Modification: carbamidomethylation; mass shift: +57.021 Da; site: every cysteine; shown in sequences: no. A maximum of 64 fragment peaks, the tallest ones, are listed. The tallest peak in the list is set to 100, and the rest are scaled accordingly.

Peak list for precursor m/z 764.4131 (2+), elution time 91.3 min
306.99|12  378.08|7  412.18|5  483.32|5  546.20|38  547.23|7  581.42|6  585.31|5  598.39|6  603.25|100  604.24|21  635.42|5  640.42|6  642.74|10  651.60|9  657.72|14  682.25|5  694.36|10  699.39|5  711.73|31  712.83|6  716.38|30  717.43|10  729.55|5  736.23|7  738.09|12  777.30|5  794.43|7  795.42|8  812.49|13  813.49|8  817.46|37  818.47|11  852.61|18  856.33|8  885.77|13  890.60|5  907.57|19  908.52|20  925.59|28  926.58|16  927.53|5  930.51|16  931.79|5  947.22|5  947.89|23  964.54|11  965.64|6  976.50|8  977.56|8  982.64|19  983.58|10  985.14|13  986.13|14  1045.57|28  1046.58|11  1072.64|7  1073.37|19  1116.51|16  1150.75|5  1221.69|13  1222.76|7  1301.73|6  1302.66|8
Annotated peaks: y3 +ACK 378.08, y5 +PA 546.20, y6 +G 603.25, y7 +L 716.38, y8 +T 817.46, y9 +L 930.51, y10 +D 1045.57, y11 +A 1116.51, y13 +NA 1301.73, y13²⁺ 651.60, b4 412.18, b5 +A 483.32, b6 +D 598.39, b8 +LT 812.49, b9 +L 925.59, b10 +G 982.64, b12 +PA 1150.75, b13 +A 1221.69, y7-NH3 699.39, b6-NH3 581.42, b7-NH3 694.36, b8-H2O 794.43, b8-NH3 795.42, b9-H2O 907.57, b9-NH3 908.52, b10-H2O 964.54, y5 isotope 547.23, y6 isotope 604.24, y7 isotope 717.43, b8 isotope 813.49, y8 isotope 818.47, b9 isotope 926.58, b10 isotope 983.58, y10 isotope 1046.58, b13 isotope 1222.76
Call: LINAADLTLGPAACK, probability 0.99
Elemental formula: C66H114N18O21S; Theoretical neutral mass: 1526.8127 Da; Mass error: -0.7 ppm; Bonds covered: 10 of 14; From protein: Zona pellucida sperm-binding protein 3 (ZP3, P79762); Location: 77-91; Species: Gallus gallus; Measured neutral mass: 1526.812 Da

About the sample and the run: The sample comes from Gallus gallus. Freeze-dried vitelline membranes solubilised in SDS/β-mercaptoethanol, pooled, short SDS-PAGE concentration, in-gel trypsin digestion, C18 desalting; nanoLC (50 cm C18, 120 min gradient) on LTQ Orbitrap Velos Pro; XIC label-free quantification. Sample conditions: strain: Lohmann Tradition laying hens; material: egg vitelline membrane; time: 28 days storage; treatment: storage at 20 °C. The digestion used trypsin. What were the spectra measured on? LTQ Orbitrap Velos. The fragment scans are low resolution (about ±0.5 m/z).